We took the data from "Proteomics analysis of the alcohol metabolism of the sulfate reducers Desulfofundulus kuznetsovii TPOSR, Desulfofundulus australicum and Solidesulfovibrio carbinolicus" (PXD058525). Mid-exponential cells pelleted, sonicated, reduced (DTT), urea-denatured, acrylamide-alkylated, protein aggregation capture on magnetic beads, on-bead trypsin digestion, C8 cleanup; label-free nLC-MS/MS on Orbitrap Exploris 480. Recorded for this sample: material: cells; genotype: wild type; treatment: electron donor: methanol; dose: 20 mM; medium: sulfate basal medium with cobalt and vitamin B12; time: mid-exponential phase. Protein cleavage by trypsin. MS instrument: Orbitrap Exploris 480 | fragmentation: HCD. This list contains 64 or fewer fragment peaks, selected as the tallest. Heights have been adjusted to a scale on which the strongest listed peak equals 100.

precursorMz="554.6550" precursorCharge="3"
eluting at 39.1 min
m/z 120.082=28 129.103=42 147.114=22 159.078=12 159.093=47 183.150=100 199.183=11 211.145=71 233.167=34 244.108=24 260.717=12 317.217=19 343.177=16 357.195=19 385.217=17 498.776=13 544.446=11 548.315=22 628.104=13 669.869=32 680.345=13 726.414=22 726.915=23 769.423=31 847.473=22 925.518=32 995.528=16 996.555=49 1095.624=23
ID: PLIGWVAGVHLSDLGK - 99%
PTMs: none | Elemental formula: C78H124N20O20 | Monoisotopic mass: 1660.9301 Da | Precursor mass error: +7.9 ppm | Backbone bonds with an ion: 8 of 15 | Protein match: Uncharacterized protein (C3Y92_01315, A0A4P6HLI5) | Measured neutral mass: 1660.943 Da | Order not shown by the fragments: P1-L2, G4-W5, G8-V9, H10-D13, L14-G15
Peak identities: y(1)-H2O 129.103, y(1) 147.114, immonium W 159.093, a(2) 183.150, b(2) 211.145, int. GW 244.108, y(3) 317.217, int. GWV 343.177, int. IGW 357.195, y(7) 2+ 385.217, y(10) 2+ 498.776, y(11) 2+ 548.315, y(13) 2+ 669.869, y(14) 2+ 726.414, y(14) 2+ iso1 726.915, y(7) 769.423, y(9) 925.518, y(10) 996.555, y(11) 1095.624